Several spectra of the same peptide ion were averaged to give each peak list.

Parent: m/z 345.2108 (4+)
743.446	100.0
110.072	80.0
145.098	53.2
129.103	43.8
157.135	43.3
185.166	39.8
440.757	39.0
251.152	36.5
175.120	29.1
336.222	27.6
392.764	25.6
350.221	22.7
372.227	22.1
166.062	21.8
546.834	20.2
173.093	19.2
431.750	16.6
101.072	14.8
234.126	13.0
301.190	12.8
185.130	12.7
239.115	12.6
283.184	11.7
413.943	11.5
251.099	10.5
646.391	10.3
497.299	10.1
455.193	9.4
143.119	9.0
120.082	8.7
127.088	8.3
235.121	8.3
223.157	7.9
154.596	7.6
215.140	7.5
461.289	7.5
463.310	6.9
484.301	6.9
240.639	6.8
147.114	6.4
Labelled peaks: y1+ 175.12 | y5+ 646.39 | y6+ 743.45 | y6++ 372.23 | y7++ 440.76 | y8++ 497.30 | y9++ 546.83 | b2+ 173.09 | y7-H2O++ 431.75 | a2+ 145.10 | internal AL-CO 157.14 | internal AL 185.13 | internal TL 215.14 | internal IH-CO 223.16 | internal HP 235.12 | internal IH 251.15 | internal VIH 350.22 | internal LVIH 463.31 | H immonium 110.07
Shortlist:
* TALVIHPTLKER (almost certain)
PTMs: none
Formula: C62H108N18O17
Cleavages seen: 7 of 11
Protein's organism: Escherichia coli

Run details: The sample material stems from Escherichia coli. How were the ions fragmented? By HCD.